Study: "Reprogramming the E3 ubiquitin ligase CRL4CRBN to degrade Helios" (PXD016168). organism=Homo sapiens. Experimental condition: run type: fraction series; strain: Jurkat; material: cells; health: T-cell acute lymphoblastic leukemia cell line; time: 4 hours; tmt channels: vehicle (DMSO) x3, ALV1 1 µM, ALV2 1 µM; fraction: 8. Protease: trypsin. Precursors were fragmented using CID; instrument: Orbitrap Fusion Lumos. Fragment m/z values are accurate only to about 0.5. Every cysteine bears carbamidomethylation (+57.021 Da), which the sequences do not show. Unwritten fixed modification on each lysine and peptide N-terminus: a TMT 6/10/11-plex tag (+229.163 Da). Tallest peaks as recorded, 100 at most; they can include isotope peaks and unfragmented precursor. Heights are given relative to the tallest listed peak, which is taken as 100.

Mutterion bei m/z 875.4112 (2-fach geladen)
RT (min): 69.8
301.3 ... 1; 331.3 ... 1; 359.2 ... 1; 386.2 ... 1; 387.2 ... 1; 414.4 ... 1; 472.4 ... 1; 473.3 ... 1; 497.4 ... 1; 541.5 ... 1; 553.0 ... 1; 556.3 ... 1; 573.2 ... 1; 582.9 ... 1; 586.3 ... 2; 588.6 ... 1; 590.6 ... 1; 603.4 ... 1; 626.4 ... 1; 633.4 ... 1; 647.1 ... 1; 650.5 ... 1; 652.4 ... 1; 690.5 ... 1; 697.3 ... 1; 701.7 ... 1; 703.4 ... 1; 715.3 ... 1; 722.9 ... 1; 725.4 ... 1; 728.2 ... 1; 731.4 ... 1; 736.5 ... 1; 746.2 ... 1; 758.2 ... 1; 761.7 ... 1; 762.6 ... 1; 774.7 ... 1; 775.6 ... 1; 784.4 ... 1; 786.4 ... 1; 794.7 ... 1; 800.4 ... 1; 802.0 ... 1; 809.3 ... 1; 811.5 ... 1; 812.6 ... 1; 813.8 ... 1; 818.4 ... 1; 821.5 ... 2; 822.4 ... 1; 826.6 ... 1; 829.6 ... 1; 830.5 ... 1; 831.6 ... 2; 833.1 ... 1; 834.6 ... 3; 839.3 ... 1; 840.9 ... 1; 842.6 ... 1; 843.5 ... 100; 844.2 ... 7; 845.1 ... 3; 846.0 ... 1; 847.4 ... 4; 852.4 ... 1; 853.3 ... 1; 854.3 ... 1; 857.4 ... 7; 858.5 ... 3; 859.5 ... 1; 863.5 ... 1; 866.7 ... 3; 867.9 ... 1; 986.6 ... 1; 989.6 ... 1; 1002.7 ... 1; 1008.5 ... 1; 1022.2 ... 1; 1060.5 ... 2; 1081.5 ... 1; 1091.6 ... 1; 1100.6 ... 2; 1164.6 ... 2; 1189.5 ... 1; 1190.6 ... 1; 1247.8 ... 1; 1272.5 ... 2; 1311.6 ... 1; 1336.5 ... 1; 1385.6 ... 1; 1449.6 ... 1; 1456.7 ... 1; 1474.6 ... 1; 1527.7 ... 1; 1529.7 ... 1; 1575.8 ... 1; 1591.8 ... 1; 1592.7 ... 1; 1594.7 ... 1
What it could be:
- ALM(ox)EACNEFYTR 0.90
PTMs: oxidation on M3; Monoisotopic mass: 1748.8065 Da; Error: +0.8 ppm; Explained intensity: 3%; Bonds covered: 1 of 11; Protein: Poly [ADP-ribose] polymerase 2 (PARP2, Q9UGN5); Residues: 297-308; Organism: Homo sapiens; Order not fixed by the main ion series: A1-E4, A5-R12
Assigned peaks: 866.7 = p-H2O^2+, 1060.5 = y8